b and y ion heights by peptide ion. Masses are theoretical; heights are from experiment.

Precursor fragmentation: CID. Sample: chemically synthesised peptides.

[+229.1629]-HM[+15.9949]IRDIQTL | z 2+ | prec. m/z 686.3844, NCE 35
233.150 6 y2
361.208 4 y3
367.229 23 b1
392.228 7 b4++
429.756 1 y7++
449.742 100 b5++
474.292 20 y4
506.284 17 b6++
514.265 9 b2
570.313 73 b7++
589.319 50 y5
620.837 62 b8++
627.349 24 b3
745.420 11 y6
783.450 3 b4
858.504 17 y7
898.477 27 b5
1005.540 19 y8
1011.561 6 b6
1139.619 6 b7

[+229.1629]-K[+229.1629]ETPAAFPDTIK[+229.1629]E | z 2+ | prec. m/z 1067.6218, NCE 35
505.318 30 y2
528.826 5 b6++
587.428 30 b1
602.361 6 b7++
618.402 6 y3
659.366 3 y10++
708.400 6 b9++
716.471 41 b2
719.450 92 y4
758.924 1 b10++
774.411 4 y12++
815.466 2 b11++
817.518 39 b3
834.477 4 y5
914.571 3 b4
931.530 90 y6
985.608 25 b5
994.095 100 b12++
1056.645 17 b6
1078.598 13 y7
1149.635 14 y8
1203.714 65 b7
1220.672 5 y9
1300.767 2 b8
1317.725 52 y10
1415.793 83 b9
1418.773 24 y11
1516.841 7 b10
1547.815 12 y12
1629.925 15 b11

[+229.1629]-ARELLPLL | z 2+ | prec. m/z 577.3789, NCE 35
245.186 2 y2
342.239 18 y3
350.221 5 b4++
406.763 15 b5++
455.290 41 b6++
455.323 54 y4
457.308 3 b2
511.832 100 b7++
586.351 2 b3
699.435 4 b4
812.519 34 b5
1022.656 3 b7

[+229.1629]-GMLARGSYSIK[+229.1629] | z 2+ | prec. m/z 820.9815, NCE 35
287.192 9 b1
376.276 100 y1
379.731 3 b5++
418.232 19 b2
451.758 2 b7++
489.360 22 y2
520.309 5 y7++
531.316 11 b3
533.289 6 b8++
555.827 23 y8++
576.392 47 y3
576.805 6 b9++
602.353 20 b4
612.369 6 y9++
633.347 39 b10++
677.889 5 y10++
739.455 23 y4
758.454 54 b5
815.476 1 b6
826.487 3 y5
883.509 68 y6
902.508 8 b7
1039.610 13 y7
1065.571 13 b8
1110.647 14 y8
1152.603 41 b9
1223.731 7 y9
1265.687 71 b10
1354.771 4 y10